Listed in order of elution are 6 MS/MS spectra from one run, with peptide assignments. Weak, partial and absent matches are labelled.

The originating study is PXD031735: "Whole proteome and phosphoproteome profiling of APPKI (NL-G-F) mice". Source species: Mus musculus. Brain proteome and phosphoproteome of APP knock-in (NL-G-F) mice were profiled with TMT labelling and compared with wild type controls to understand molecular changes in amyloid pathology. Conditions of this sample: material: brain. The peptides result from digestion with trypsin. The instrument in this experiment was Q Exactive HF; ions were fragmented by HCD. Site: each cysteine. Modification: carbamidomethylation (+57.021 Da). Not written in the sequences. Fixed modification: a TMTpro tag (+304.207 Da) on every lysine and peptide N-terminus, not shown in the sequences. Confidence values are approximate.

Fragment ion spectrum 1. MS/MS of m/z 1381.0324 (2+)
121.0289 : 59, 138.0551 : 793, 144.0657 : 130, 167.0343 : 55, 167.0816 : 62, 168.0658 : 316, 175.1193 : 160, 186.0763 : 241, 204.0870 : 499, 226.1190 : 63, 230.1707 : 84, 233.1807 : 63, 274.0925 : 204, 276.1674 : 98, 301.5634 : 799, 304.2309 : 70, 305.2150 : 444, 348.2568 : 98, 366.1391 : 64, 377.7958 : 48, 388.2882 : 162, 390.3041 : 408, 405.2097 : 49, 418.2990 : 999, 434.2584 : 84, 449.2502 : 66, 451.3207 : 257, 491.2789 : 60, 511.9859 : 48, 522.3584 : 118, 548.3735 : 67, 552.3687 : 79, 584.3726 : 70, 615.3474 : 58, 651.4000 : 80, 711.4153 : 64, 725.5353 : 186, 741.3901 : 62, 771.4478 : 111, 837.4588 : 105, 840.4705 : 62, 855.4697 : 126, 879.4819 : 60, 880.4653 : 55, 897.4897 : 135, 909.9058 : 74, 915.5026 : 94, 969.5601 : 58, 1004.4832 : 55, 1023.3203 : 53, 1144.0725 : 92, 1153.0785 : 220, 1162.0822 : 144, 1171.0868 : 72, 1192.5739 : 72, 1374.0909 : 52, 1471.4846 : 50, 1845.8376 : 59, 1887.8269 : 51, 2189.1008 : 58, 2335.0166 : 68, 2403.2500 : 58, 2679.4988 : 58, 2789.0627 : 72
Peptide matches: {"LPS(ph)S(ph)SS(ph)EM(ox)GSQDGS(ph)PLRETR": 0.15, "LPS(ph)SS(ph)S(ph)EM(ox)GSQDGS(ph)PLRETR": 0.15, "LPS(ph)S(ph)S(ph)SEM(ox)GSQDGS(ph)PLRETR": 0.10, "LPS(ph)SSS(ph)EM(ox)GS(ph)QDGS(ph)PLRETR": 0.10}
Localization is not certain.
Ion assignments (best match):
121.0289 : 59 "unassigned", 138.0551 : 793 "unassigned", 144.0657 : 130 "unassigned", 167.0343 : 55 "unassigned", 167.0816 : 62 "unassigned", 168.0658 : 316 "unassigned", 175.1193 : 160 "y1", 186.0763 : 241 "unassigned", 204.0870 : 499 "unassigned", 226.1190 : 63 "unassigned", 230.1707 : 84 "unassigned", 233.1807 : 63 "unassigned", 274.0925 : 204 "unassigned", 276.1674 : 98 "y2", 301.5634 : 799 "unassigned", 304.2309 : 70 "unassigned", 305.2150 : 444 "whole tag", 348.2568 : 98 "unassigned", 366.1391 : 64 "unassigned", 377.7958 : 48 "unassigned", 388.2882 : 162 "unassigned", 390.3041 : 408 "a1", 405.2097 : 49 "y3", 418.2990 : 999 "b1", 434.2584 : 84 "unassigned", 449.2502 : 66 "unassigned", 451.3207 : 257 "unassigned", 491.2789 : 60 "unassigned", 511.9859 : 48 "unassigned", 522.3584 : 118 "unassigned", 548.3735 : 67 "unassigned", 552.3687 : 79 "unassigned", 584.3726 : 70 "b3-H3PO4", 615.3474 : 58 "unassigned", 651.4000 : 80 "unassigned", 711.4153 : 64 "unassigned", 725.5353 : 186 "unassigned", 741.3901 : 62 "unassigned", 771.4478 : 111 "y6", 837.4588 : 105 "unassigned", 840.4705 : 62 "y7-H3PO4", 855.4697 : 126 "unassigned", 879.4819 : 60 "unassigned", 880.4653 : 55 "unassigned", 897.4897 : 135 "y8-H3PO4", 909.9058 : 74 "unassigned", 915.5026 : 94 "unassigned", 969.5601 : 58 "unassigned", 1004.4832 : 55 "unassigned", 1023.3203 : 53 "unassigned", 1144.0725 : 92 "unassigned", 1153.0785 : 220 "unassigned", 1162.0822 : 144 "unassigned", 1171.0868 : 72 "unassigned", 1192.5739 : 72 "unassigned", 1374.0909 : 52 "unassigned", 1471.4846 : 50 "unassigned", 1845.8376 : 59 "unassigned", 1887.8269 : 51 "unassigned", 2189.1008 : 58 "unassigned", 2335.0166 : 68 "unassigned", 2403.2500 : 58 "unassigned", 2679.4988 : 58 "unassigned", 2789.0627 : 72 "unassigned"

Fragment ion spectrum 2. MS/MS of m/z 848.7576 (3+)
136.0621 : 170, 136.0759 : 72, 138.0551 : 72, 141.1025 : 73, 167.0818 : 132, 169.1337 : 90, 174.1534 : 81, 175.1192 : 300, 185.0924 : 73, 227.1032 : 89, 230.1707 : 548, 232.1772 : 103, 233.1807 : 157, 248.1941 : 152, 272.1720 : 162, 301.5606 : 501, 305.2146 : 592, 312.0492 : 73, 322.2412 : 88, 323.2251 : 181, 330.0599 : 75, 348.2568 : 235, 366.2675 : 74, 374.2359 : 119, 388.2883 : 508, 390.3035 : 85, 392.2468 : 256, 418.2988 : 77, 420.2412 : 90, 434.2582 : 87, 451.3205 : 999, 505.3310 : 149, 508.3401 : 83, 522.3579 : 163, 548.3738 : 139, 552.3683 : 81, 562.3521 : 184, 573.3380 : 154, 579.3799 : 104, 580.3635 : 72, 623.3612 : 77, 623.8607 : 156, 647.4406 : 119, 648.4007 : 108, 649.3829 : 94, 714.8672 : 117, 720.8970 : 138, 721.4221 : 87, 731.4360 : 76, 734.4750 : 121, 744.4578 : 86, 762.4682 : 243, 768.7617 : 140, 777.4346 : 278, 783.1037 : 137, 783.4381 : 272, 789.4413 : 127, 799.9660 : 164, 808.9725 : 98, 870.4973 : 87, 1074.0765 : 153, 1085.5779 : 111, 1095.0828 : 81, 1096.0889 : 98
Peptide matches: {"SIGSLPEREPSAST(ph)S(ph)QK as its M+2 isotope": 0.25, "SIGSLPEREPSAS(ph)TS(ph)QK as its M+2 isotope": 0.25, "SIGSLPEREPS(ph)ASTS(ph)QK as its M+2 isotope": 0.20, "SIGSLPEREPSAS(ph)T(ph)SQK as its M+2 isotope": 0.05}
Localization is not certain.
Ion assignments (best match):
136.0621 : 170 "unassigned", 136.0759 : 72 "unassigned", 138.0551 : 72 "unassigned", 141.1025 : 73 "unassigned", 167.0818 : 132 "unassigned", 169.1337 : 90 "unassigned", 174.1534 : 81 "unassigned", 175.1192 : 300 "unassigned", 185.0924 : 73 "unassigned", 227.1032 : 89 "unassigned", 230.1707 : 548 "unassigned", 232.1772 : 103 "unassigned", 233.1807 : 157 "unassigned", 248.1941 : 152 "unassigned", 272.1720 : 162 "unassigned", 301.5606 : 501 "unassigned", 305.2146 : 592 "whole tag", 312.0492 : 73 "unassigned", 322.2412 : 88 "unassigned", 323.2251 : 181 "unassigned", 330.0599 : 75 "unassigned", 348.2568 : 235 "unassigned", 366.2675 : 74 "unassigned", 374.2359 : 119 "unassigned", 388.2883 : 508 "unassigned", 390.3035 : 85 "unassigned", 392.2468 : 256 "b1", 418.2988 : 77 "unassigned", 420.2412 : 90 "unassigned", 434.2582 : 87 "unassigned", 451.3205 : 999 "y1", 505.3310 : 149 "b2", 508.3401 : 83 "unassigned", 522.3579 : 163 "unassigned", 548.3738 : 139 "unassigned", 552.3683 : 81 "unassigned", 562.3521 : 184 "b3", 573.3380 : 154 "unassigned", 579.3799 : 104 "y2", 580.3635 : 72 "unassigned", 623.3612 : 77 "unassigned", 623.8607 : 156 "unassigned", 647.4406 : 119 "unassigned", 648.4007 : 108 "y3-H3PO4", 649.3829 : 94 "b4", 714.8672 : 117 "unassigned", 720.8970 : 138 "unassigned", 721.4221 : 87 "unassigned", 731.4360 : 76 "unassigned", 734.4750 : 121 "a5", 744.4578 : 86 "b5-H2O", 762.4682 : 243 "b5", 768.7617 : 140 "unassigned", 777.4346 : 278 "unassigned", 783.1037 : 137 "unassigned", 783.4381 : 272 "unassigned", 789.4413 : 127 "unassigned", 799.9660 : 164 "unassigned", 808.9725 : 98 "unassigned", 870.4973 : 87 "unassigned", 1074.0765 : 153 "unassigned", 1085.5779 : 111 "unassigned", 1095.0828 : 81 "unassigned", 1096.0889 : 98 "unassigned"

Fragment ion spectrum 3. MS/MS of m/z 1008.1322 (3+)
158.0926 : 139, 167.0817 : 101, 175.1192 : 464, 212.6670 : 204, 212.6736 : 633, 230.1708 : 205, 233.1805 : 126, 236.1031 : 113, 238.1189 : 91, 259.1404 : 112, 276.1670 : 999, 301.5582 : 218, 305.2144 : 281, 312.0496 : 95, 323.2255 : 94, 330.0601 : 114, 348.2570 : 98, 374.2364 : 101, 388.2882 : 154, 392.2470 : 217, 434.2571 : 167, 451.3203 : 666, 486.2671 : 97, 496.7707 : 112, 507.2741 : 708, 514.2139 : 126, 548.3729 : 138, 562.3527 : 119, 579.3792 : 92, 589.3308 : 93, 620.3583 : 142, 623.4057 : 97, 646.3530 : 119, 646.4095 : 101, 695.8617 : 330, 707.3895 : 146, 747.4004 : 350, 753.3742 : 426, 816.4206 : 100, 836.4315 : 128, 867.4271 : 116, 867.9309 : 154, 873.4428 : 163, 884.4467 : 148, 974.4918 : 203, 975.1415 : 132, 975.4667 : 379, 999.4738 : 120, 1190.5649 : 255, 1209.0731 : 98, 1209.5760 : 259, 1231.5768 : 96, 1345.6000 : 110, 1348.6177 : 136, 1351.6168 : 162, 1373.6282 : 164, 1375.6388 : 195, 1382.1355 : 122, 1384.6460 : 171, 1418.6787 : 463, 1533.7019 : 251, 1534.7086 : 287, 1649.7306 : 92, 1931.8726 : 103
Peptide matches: {"SDISERPSVDDVESETGS(ph)TGALETR as its M+1 isotope": 0.95}
Monoisotopic mass: 3020.3784 Da
Ion assignments:
158.0926 : 139 "y1-NH3", 167.0817 : 101 "unassigned", 175.1192 : 464 "y1", 212.6670 : 204 "unassigned", 212.6736 : 633 "unassigned", 230.1708 : 205 "unassigned", 233.1805 : 126 "unassigned", 236.1031 : 113 "unassigned", 238.1189 : 91 "unassigned", 259.1404 : 112 "y2-NH3", 276.1670 : 999 "y2", 301.5582 : 218 "unassigned", 305.2144 : 281 "whole tag", 312.0496 : 95 "unassigned", 323.2255 : 94 "unassigned", 330.0601 : 114 "unassigned", 348.2570 : 98 "unassigned", 374.2364 : 101 "unassigned", 388.2882 : 154 "unassigned", 392.2470 : 217 "b1", 434.2571 : 167 "unassigned", 451.3203 : 666 "unassigned", 486.2671 : 97 "internal ISER", 496.7707 : 112 "b6++", 507.2741 : 708 "b2", 514.2139 : 126 "internal PSVDD", 548.3729 : 138 "unassigned", 562.3527 : 119 "unassigned", 579.3792 : 92 "unassigned", 589.3308 : 93 "y5", 620.3583 : 142 "b3", 623.4057 : 97 "unassigned", 646.3530 : 119 "y6", 646.4095 : 101 "unassigned", 695.8617 : 330 "b10++", 707.3895 : 146 "b4", 747.4004 : 350 "y7", 753.3742 : 426 "b11++", 816.4206 : 100 "y8-H3PO4", 836.4315 : 128 "b5", 867.4271 : 116 "b13++", 867.9309 : 154 "b13++ 13C", 873.4428 : 163 "y9-H3PO4", 884.4467 : 148 "unassigned", 974.4918 : 203 "y10-H3PO4", 975.1415 : 132 "precursor-H3PO4+++", 975.4667 : 379 "b15++", 999.4738 : 120 "unassigned", 1190.5649 : 255 "y12-H3PO4", 1209.0731 : 98 "y23-H3PO4++", 1209.5760 : 259 "y23-H3PO4++ 13C", 1231.5768 : 96 "unassigned", 1345.6000 : 110 "unassigned", 1348.6177 : 136 "unassigned", 1351.6168 : 162 "unassigned", 1373.6282 : 164 "b23++", 1375.6388 : 195 "unassigned", 1382.1355 : 122 "unassigned", 1384.6460 : 171 "unassigned", 1418.6787 : 463 "y14-H3PO4", 1533.7019 : 251 "y15-H3PO4", 1534.7086 : 287 "y15-H3PO4 13C", 1649.7306 : 92 "unassigned", 1931.8726 : 103 "y19-H3PO4"

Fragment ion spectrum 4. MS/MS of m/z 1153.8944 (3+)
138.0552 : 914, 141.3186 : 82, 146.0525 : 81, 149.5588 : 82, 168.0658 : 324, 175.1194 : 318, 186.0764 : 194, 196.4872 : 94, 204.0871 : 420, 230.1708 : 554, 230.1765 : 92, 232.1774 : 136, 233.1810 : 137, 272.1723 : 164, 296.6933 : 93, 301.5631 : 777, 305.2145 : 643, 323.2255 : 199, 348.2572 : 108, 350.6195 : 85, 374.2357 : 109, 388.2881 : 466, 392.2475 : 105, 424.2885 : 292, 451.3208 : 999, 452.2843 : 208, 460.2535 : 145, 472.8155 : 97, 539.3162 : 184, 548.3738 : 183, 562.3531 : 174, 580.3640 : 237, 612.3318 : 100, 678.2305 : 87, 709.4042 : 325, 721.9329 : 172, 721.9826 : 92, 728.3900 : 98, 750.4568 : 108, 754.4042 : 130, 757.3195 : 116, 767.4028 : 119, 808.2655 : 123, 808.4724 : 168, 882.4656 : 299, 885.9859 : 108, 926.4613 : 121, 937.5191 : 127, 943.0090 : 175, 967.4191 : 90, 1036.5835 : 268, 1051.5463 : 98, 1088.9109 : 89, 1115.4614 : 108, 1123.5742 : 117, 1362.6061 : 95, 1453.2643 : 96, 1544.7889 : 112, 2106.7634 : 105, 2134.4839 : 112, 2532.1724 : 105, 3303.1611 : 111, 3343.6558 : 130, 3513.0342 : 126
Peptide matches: {"FSSQQAS(ph)TKQSNASS(ph)DVEVEEK as its M+1 isotope": 0.25, "FSSQQAS(ph)TKQSNAS(ph)SDVEVEEK as its M+1 isotope": 0.25, "FSSQQASTKQS(ph)NASS(ph)DVEVEEK as its M+1 isotope": 0.15, "FSSQQASTKQS(ph)NAS(ph)SDVEVEEK as its M+1 isotope": 0.10}
Localization is not certain.
Ion assignments (best match):
138.0552 : 914 "unassigned", 141.3186 : 82 "unassigned", 146.0525 : 81 "unassigned", 149.5588 : 82 "unassigned", 168.0658 : 324 "unassigned", 175.1194 : 318 "unassigned", 186.0764 : 194 "unassigned", 196.4872 : 94 "unassigned", 204.0871 : 420 "unassigned", 230.1708 : 554 "unassigned", 230.1765 : 92 "unassigned", 232.1774 : 136 "unassigned", 233.1810 : 137 "unassigned", 272.1723 : 164 "unassigned", 296.6933 : 93 "unassigned", 301.5631 : 777 "unassigned", 305.2145 : 643 "whole tag", 323.2255 : 199 "unassigned", 348.2572 : 108 "unassigned", 350.6195 : 85 "unassigned", 374.2357 : 109 "unassigned", 388.2881 : 466 "unassigned", 392.2475 : 105 "unassigned", 424.2885 : 292 "a1", 451.3208 : 999 "y1", 452.2843 : 208 "b1", 460.2535 : 145 "y5-H2O++", 472.8155 : 97 "unassigned", 539.3162 : 184 "b2", 548.3738 : 183 "unassigned", 562.3531 : 174 "y2-H2O", 580.3640 : 237 "y2", 612.3318 : 100 "unassigned", 678.2305 : 87 "unassigned", 709.4042 : 325 "y3", 721.9329 : 172 "unassigned", 721.9826 : 92 "unassigned", 728.3900 : 98 "unassigned", 750.4568 : 108 "unassigned", 754.4042 : 130 "b4", 757.3195 : 116 "unassigned", 767.4028 : 119 "unassigned", 808.2655 : 123 "unassigned", 808.4724 : 168 "y4", 882.4656 : 299 "b5", 885.9859 : 108 "b11-H3PO4++", 926.4613 : 121 "b11-NH3++", 937.5191 : 127 "y5", 943.0090 : 175 "b12-H3PO4++", 967.4191 : 90 "unassigned", 1036.5835 : 268 "y6", 1051.5463 : 98 "unassigned", 1088.9109 : 89 "unassigned", 1115.4614 : 108 "unassigned", 1123.5742 : 117 "b8-H3PO4", 1362.6061 : 95 "unassigned", 1453.2643 : 96 "unassigned", 1544.7889 : 112 "unassigned", 2106.7634 : 105 "unassigned", 2134.4839 : 112 "unassigned", 2532.1724 : 105 "unassigned", 3303.1611 : 111 "unassigned", 3343.6558 : 130 "unassigned", 3513.0342 : 126 "unassigned"

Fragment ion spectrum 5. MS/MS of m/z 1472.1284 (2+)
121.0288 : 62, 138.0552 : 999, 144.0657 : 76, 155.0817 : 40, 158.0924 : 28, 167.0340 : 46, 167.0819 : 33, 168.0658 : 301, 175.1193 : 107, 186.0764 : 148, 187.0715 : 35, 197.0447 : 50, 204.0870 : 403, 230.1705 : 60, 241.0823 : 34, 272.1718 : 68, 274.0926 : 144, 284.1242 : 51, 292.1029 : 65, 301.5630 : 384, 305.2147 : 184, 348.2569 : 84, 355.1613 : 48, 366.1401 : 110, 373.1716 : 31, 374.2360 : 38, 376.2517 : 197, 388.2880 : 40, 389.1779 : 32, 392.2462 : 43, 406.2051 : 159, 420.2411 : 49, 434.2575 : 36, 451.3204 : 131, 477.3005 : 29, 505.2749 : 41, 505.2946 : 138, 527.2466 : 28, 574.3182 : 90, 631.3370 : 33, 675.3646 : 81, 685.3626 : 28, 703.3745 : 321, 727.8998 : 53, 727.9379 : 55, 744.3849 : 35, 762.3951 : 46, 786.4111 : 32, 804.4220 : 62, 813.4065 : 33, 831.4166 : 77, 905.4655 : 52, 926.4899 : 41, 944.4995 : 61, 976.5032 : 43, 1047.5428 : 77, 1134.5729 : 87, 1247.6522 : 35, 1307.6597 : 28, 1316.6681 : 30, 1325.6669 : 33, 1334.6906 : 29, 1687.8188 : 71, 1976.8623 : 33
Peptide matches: {"AES(ph)TSS(ph)IS(ph)STNSLSAATTPTVGSSR": 0.45, "AESTS(ph)S(ph)ISS(ph)TNSLSAATTPTVGSSR": 0.10, "AESTS(ph)SIS(ph)S(ph)TNSLSAATTPTVGSSR": 0.05, "AEST(ph)SS(ph)IS(ph)STNSLSAATTPTVGSSR": 0.05}
Localization is not certain.
Ion assignments (best match):
121.0288 : 62 "unassigned", 138.0552 : 999 "unassigned", 144.0657 : 76 "unassigned", 155.0817 : 40 "unassigned", 158.0924 : 28 "y1-NH3", 167.0340 : 46 "unassigned", 167.0819 : 33 "unassigned", 168.0658 : 301 "unassigned", 175.1193 : 107 "y1", 186.0764 : 148 "unassigned", 187.0715 : 35 "unassigned", 197.0447 : 50 "unassigned", 204.0870 : 403 "unassigned", 230.1705 : 60 "unassigned", 241.0823 : 34 "unassigned", 272.1718 : 68 "unassigned", 274.0926 : 144 "unassigned", 284.1242 : 51 "unassigned", 292.1029 : 65 "unassigned", 301.5630 : 384 "unassigned", 305.2147 : 184 "whole tag", 348.2569 : 84 "a1", 355.1613 : 48 "unassigned", 366.1401 : 110 "unassigned", 373.1716 : 31 "unassigned", 374.2360 : 38 "unassigned", 376.2517 : 197 "b1", 388.2880 : 40 "unassigned", 389.1779 : 32 "y4-NH3", 392.2462 : 43 "unassigned", 406.2051 : 159 "y4", 420.2411 : 49 "unassigned", 434.2575 : 36 "unassigned", 451.3204 : 131 "unassigned", 477.3005 : 29 "a2", 505.2749 : 41 "y5", 505.2946 : 138 "b2", 527.2466 : 28 "unassigned", 574.3182 : 90 "b3-H3PO4", 631.3370 : 33 "unassigned", 675.3646 : 81 "b4-H3PO4", 685.3626 : 28 "y7-H2O", 703.3745 : 321 "y7", 727.8998 : 53 "unassigned", 727.9379 : 55 "unassigned", 744.3849 : 35 "unassigned", 762.3951 : 46 "b5-H3PO4", 786.4111 : 32 "y8-H2O", 804.4220 : 62 "y8", 813.4065 : 33 "unassigned", 831.4166 : 77 "unassigned", 905.4655 : 52 "y9", 926.4899 : 41 "unassigned", 944.4995 : 61 "unassigned", 976.5032 : 43 "y10", 1047.5428 : 77 "y11", 1134.5729 : 87 "y12", 1247.6522 : 35 "y13", 1307.6597 : 28 "unassigned", 1316.6681 : 30 "unassigned", 1325.6669 : 33 "unassigned", 1334.6906 : 29 "y14", 1687.8188 : 71 "unassigned", 1976.8623 : 33 "unassigned"

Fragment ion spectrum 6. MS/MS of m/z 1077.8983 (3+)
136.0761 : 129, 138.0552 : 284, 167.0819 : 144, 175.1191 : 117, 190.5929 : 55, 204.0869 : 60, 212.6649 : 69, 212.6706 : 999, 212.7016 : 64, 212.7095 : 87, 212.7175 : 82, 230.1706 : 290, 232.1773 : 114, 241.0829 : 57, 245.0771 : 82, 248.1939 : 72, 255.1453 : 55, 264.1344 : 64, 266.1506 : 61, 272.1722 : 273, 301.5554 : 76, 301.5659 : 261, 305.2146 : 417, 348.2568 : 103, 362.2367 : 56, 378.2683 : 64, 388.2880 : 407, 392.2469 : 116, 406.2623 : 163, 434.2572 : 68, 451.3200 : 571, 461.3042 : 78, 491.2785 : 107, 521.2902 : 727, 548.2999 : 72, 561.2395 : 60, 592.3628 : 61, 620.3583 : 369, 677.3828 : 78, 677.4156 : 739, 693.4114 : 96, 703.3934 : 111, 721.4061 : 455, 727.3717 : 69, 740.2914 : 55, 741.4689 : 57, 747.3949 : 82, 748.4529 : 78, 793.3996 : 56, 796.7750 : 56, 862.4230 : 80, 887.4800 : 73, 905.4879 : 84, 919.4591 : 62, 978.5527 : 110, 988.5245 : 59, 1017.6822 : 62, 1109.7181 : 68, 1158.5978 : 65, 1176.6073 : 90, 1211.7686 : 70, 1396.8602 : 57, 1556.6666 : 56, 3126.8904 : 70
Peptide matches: {"TDVTPSTTS(ph)PPSYDSVTKPEK as its M+2 isotope": 0.65, "TDVTPST(ph)TSPPSYDSVTKPEK as its M+2 isotope": 0.15, "TDVTPSTT(ph)SPPSYDSVTKPEK as its M+2 isotope": 0.15}
Localization is not certain.
Taxon: Mus musculus
Ion assignments (best match):
136.0761 : 129 "immonium Y", 138.0552 : 284 "unassigned", 167.0819 : 144 "unassigned", 175.1191 : 117 "unassigned", 190.5929 : 55 "unassigned", 204.0869 : 60 "unassigned", 212.6649 : 69 "unassigned", 212.6706 : 999 "unassigned", 212.7016 : 64 "unassigned", 212.7095 : 87 "unassigned", 212.7175 : 82 "unassigned", 230.1706 : 290 "unassigned", 232.1773 : 114 "unassigned", 241.0829 : 57 "unassigned", 245.0771 : 82 "unassigned", 248.1939 : 72 "unassigned", 255.1453 : 55 "unassigned", 264.1344 : 64 "unassigned", 266.1506 : 61 "unassigned", 272.1722 : 273 "unassigned", 301.5554 : 76 "unassigned", 301.5659 : 261 "unassigned", 305.2146 : 417 "whole tag", 348.2568 : 103 "unassigned", 362.2367 : 56 "unassigned", 378.2683 : 64 "a1", 388.2880 : 407 "unassigned", 392.2469 : 116 "unassigned", 406.2623 : 163 "b1", 434.2572 : 68 "unassigned", 451.3200 : 571 "y1", 461.3042 : 78 "unassigned", 491.2785 : 107 "unassigned", 521.2902 : 727 "b2", 548.2999 : 72 "unassigned", 561.2395 : 60 "unassigned", 592.3628 : 61 "a3", 620.3583 : 369 "b3", 677.3828 : 78 "unassigned", 677.4156 : 739 "y3", 693.4114 : 96 "a4", 703.3934 : 111 "b4-H2O", 721.4061 : 455 "b4", 727.3717 : 69 "unassigned", 740.2914 : 55 "unassigned", 741.4689 : 57 "unassigned", 747.3949 : 82 "unassigned", 748.4529 : 78 "unassigned", 793.3996 : 56 "unassigned", 796.7750 : 56 "unassigned", 862.4230 : 80 "unassigned", 887.4800 : 73 "b6-H2O", 905.4879 : 84 "b6", 919.4591 : 62 "unassigned", 978.5527 : 110 "y12++", 988.5245 : 59 "b7-H2O", 1017.6822 : 62 "unassigned", 1109.7181 : 68 "y4", 1158.5978 : 65 "unassigned", 1176.6073 : 90 "b9-H3PO4", 1211.7686 : 70 "unassigned", 1396.8602 : 57 "y7", 1556.6666 : 56 "unassigned", 3126.8904 : 70 "unassigned"